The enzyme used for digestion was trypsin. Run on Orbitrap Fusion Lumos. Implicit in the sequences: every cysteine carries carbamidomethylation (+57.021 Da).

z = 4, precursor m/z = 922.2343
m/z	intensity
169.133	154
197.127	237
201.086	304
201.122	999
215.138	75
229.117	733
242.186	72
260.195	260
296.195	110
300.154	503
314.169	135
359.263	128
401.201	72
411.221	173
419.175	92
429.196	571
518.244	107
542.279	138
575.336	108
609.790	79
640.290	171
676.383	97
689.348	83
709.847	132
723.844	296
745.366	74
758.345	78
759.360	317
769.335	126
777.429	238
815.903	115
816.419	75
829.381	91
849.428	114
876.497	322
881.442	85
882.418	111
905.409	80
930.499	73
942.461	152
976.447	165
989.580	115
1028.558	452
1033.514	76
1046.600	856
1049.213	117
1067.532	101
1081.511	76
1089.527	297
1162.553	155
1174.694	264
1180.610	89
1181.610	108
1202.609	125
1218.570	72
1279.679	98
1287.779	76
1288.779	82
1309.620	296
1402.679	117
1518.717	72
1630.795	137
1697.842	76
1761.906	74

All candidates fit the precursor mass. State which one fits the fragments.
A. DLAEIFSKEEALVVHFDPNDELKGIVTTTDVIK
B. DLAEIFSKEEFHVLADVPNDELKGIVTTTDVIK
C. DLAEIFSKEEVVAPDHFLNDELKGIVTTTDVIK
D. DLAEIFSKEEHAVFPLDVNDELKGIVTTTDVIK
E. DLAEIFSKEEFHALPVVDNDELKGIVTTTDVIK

Which one? E, DLAEIFSKEEFHALPVVDNDELKGIVTTTDVIK. How many b and y ions does each candidate match? 18 for A, 20 for B, 18 for C, 19 for D and 25 for E.

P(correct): 0.99
Peaks accounted for:
mz,ion
260.195,y2
359.263,y3
575.336,y5
676.383,y6
777.429,y7
876.497,y8
989.580,y9
1046.600,y10
1174.694,y11
1287.779,y12
930.499,y17²⁺
1028.558,y19²⁺
229.117,b2
300.154,b3
429.196,b4
542.279,b5
689.348,b6
1033.514,b9
1162.553,b10
1309.620,b11
723.844,b12²⁺
759.360,b13²⁺
1630.795,b14
815.903,b14²⁺
1180.610,b32³⁺
242.186,y2-H2O
201.122,a2
401.201,a4
169.133,internal PV-CO
197.127,internal PV
201.086,internal AE
296.195,internal PVV
314.169,internal LAE
411.221,internal PVVD
419.175,internal TTTD
640.290,internal PVVDND
1288.779,y12 M+1